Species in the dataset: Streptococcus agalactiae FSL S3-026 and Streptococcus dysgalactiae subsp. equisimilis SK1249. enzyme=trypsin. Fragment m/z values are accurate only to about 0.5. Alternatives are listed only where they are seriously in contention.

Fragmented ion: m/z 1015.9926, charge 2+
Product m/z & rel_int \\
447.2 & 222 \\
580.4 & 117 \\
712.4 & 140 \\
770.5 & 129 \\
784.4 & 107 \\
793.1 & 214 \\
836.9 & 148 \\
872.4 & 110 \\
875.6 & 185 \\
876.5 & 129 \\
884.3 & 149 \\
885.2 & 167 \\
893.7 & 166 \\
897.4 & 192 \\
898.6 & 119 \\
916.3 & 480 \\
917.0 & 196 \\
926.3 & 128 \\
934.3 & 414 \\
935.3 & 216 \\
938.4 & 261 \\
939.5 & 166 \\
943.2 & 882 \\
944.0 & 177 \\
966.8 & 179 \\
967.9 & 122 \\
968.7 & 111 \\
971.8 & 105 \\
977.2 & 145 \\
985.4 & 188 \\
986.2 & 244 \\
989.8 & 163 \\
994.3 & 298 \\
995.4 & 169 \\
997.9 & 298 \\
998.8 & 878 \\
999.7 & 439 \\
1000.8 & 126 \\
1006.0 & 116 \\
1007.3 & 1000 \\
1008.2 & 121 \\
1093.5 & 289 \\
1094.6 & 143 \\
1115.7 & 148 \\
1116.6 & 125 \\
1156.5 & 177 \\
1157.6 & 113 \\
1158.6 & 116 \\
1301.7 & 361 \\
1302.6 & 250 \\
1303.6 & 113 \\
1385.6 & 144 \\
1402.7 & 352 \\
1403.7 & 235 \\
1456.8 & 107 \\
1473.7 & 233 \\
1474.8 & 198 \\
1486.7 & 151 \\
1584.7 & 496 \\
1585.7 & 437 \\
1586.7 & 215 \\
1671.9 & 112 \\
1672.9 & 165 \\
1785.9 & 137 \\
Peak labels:
m/z 447.2: y4+
m/z 875.6: y8+
m/z 1093.5: y10+
m/z 1301.7: y12+
m/z 1402.7: y13+
m/z 1473.7: y14+
m/z 1672.9: y16+
m/z 836.9: y16++
m/z 872.4: y17++
m/z 916.3: y18++
m/z 938.4: b10+
m/z 1156.5: b12+
m/z 1584.7: b16+
m/z 1671.9: b17+
m/z 1785.9: b18+
m/z 1385.6: y13-NH3+
m/z 712.4: b8-H2O+
m/z 1007.3: precursor-H2O++
m/z 876.5: y8+ 13C
m/z 939.5: b10+ 13C
m/z 1094.6: y10+ 13C
m/z 1157.6: b12+ 13C
m/z 1302.6: y12+ 13C
m/z 1403.7: y13+ 13C
m/z 1474.8: y14+ 13C
m/z 1585.7: b16+ 13C
First choice: VTSAAQATGEFASNQVSNVK with a sodium ion in place of a proton (+21.982 Da); the site is not settled
Assignment confidence: 0.90
From protein: Stress response regulator gls24 homolog (BM110_ORF1204, I7ISQ2) | Position in protein: 141-160